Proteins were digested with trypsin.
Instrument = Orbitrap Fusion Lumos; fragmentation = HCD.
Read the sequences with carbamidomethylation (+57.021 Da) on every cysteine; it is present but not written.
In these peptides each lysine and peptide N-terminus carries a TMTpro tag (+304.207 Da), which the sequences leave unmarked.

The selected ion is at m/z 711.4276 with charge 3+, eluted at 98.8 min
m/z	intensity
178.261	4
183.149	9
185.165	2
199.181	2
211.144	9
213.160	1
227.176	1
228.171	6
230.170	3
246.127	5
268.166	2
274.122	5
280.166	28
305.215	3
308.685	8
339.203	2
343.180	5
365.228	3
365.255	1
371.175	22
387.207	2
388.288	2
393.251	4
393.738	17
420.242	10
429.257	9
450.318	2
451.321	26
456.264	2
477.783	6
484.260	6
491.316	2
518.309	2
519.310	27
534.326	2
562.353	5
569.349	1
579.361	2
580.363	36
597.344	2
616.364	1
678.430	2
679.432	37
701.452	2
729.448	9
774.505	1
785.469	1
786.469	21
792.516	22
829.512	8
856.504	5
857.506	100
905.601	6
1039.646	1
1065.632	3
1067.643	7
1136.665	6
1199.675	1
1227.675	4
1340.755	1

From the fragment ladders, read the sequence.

Precursor m/z 711.4276, charge 3+, neutral mass 2131.261 Da.

y ions, from the C-terminus, starting at water plus a proton (19.018):
y1 451.321: +432.303 = K(+304.21)
y2 580.363: +129.042 = E
y3 679.432: +99.069 = V
y4 792.516: +113.084 = L/I
y5 905.601: +113.085 = L/I
y6 1065.632: +160.031 = C(+57.02)
From the last y ion to the whole peptide (MH+): 1066.64 = an unassigned stretch

b ladder as read from the N-terminus, with a proton (1.007) as the base:
b1 420.242: +419.235 = D with the terminal +304.21
b2 519.310: +99.068 = V
b3 616.364: +97.054 = P
b4 729.448: +113.084 = L/I
b5 786.469: +57.021 = G
b6 857.506: +71.037 = A
b8 1067.643: +210.137 = a gap that fits L/I + P (order open)
b9 1227.675: +160.032 = C(+57.02)
b10 1340.755: +113.080 = L/I

Together the steps give DVPLGA<gap 210.137>CLLVEK, with each open stretch written as its mass. L stands for leucine or isoleucine, which have the same mass.

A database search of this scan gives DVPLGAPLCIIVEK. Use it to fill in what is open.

Gap 210.137 -> PL (210.137)
Its calculated mass is 2131.257 Da, and the precursor gives 2131.261.

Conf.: 99%
Explained peaks:
internal-PL-CO: 183.15
internal-IV-CO: 185.17
internal-II-CO: 199.18
internal-PL: 211.14
internal-IV: 213.16
internal-II: 227.18
internal-LC-CO: 246.13
internal-PLG: 268.17
internal-LC: 274.12
intact tag: 305.22
internal-PLGA: 339.20
internal-PLC: 371.18
internal-LCI: 387.21
b(1): 420.24
y(1): 451.32
internal-PLCI: 484.26
a(2): 491.32
b(2): 519.31
y(2)-H2O: 562.35
y(2): 580.36
internal-PLCII: 597.34
b(3): 616.36
y(3): 679.43
a(4): 701.45
b(4): 729.45
y(4)-H2O: 774.51
b(5): 786.47
y(4): 792.52
a(6): 829.51
b(6): 857.51
y(5): 905.60
a(8): 1039.65
y(6): 1065.63
b(8): 1067.64
a(9): 1199.68
b(9): 1227.68
b(10): 1340.76